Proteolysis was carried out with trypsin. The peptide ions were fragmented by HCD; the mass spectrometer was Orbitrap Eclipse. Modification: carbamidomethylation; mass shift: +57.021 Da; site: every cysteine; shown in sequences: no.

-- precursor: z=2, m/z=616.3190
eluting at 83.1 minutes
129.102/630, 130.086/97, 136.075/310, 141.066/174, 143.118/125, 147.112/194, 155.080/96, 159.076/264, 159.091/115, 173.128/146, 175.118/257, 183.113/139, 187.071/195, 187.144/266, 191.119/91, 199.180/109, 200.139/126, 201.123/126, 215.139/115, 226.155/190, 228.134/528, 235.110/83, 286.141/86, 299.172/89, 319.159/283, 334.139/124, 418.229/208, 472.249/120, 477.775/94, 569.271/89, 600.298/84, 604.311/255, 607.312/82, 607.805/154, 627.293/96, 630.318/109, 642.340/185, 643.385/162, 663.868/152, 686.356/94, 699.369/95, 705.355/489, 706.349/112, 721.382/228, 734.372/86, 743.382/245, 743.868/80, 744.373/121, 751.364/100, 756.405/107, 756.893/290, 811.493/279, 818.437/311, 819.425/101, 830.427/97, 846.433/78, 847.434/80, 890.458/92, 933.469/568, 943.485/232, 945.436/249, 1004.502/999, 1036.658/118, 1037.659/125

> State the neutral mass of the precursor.
M = (m/z − 1.00728) × 2 = 1230.623 Da.

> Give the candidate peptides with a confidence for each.
AGVADLTWVGDK [99%]

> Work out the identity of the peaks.
129.102 y1-H2O; 130.086 y1-NH3; 147.112 y1; 159.091 imm(W); 200.139 a3; 228.134 b3; 286.141 int VAD; 299.172 b4; 319.159 y3; 418.229 y4; 604.311 y5; 607.312 precursor-H2O++; 607.805 precursor-NH3++; 705.355 y6; 818.437 y7; 933.469 y8; 1004.502 y9

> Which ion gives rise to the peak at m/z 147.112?
m/z 147.112 = y1; the last residue (K), charge 1+.

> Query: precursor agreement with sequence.
The m/z calculates to 616.3195, so the error is -0.8 ppm.

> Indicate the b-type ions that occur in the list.
b3 and b4.